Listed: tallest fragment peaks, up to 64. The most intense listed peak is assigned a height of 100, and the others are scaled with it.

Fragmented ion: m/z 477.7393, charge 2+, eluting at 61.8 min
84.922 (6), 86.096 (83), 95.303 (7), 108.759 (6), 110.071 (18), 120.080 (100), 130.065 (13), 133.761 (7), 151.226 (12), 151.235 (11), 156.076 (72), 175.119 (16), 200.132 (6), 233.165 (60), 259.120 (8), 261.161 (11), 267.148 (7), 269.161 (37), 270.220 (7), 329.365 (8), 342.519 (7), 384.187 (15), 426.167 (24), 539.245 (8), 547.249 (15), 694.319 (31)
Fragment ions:
  86.096 immonium L/I
  110.071 immonium H
  120.080 immonium F
  156.076 y1
  233.165 a2
  261.161 b2
  269.161 y2
  384.187 y3
  426.167 FYD internal
  547.249 y4
  694.319 y5
Match: LFFYDLH
Certainty: 99%
Modified residues: none; Elemental formula: C49H63N9O11; Calculated mass: 953.4647 Da; Explained intensity: 78%; Bond coverage: 5 of 6; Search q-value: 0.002; Termini: one end was not made by the enzyme; Order taken from the database: L1-F2

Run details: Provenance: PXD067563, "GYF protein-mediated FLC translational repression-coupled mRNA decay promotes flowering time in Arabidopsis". Sampled organism(s): Arabidopsis thaliana. Sample details: material: seedlings; time: 1 week old; genotype: wild type; treatment: GFP-Trap pull-down; extract: GFP-Trap immunoprecipitate, on-bead digest. The protein sample was treated with trypsin for digestion. The spectra come from Orbitrap Eclipse, and fragmentation was by HCD.